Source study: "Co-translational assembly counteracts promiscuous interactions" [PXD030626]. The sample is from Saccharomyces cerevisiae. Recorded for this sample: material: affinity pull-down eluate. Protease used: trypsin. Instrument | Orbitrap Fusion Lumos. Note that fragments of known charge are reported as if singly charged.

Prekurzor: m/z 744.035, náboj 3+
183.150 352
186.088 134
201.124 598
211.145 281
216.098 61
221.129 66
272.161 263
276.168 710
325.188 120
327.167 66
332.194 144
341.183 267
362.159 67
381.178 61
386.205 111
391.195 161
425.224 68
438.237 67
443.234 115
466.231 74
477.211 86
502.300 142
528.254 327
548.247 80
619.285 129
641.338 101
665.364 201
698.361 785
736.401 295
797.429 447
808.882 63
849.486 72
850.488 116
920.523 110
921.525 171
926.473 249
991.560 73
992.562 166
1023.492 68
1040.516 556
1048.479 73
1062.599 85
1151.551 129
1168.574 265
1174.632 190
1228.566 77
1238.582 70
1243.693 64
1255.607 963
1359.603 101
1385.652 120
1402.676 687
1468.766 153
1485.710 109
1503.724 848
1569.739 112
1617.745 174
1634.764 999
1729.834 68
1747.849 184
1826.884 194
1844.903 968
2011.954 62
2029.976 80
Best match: SLANPIMTFSQNEVGLHDTR
Match confidence: very strong
Modified residues: none; Chemical formula: C95H152N28O32S; Theoretical neutral mass: 2229.0848 Da; Explained intensity: 78%; Protein: Membrane protein PTM1 (PTM1, P32857); Residues: 134-153; Measured neutral mass: 2229.083 Da; Residues the ladder does not order: S1-L2, T19-R20
Annotated peaks: [(276.168, "y2+"), (391.195, "y3+"), (528.254, "y4+"), (641.338, "y5+"), (698.361, "y6+"), (797.429, "y7+"), (926.473, "y8+"), (1040.516, "y9+"), (1168.574, "y10+"), (1255.607, "y11+"), (1402.676, "y12+"), (1503.724, "y13+"), (1634.764, "y14+"), (1747.849, "y15+"), (1844.903, "y16+"), (2029.976, "y18+"), (201.124, "b2+"), (272.161, "b3+"), (386.205, "b4+"), (1023.492, "y9-NH3+"), (1151.551, "y10-NH3+"), (1238.582, "y11-NH3+"), (1385.652, "y12-NH3+"), (1485.710, "y13-H2O+"), (1617.745, "y14-NH3+"), (808.882, "y14-H2O++"), (1729.834, "y15-H2O+"), (1826.884, "y16-H2O+"), (466.231, "b5-NH3+"), (183.150, "int(PI-CO)"), (186.088, "int(AN)"), (211.145, "int(PI)"), (216.098, "int(SQ)"), (325.188, "int(NPI)"), (443.234, "int(PIMT)"), (477.211, "int(FSQN)")]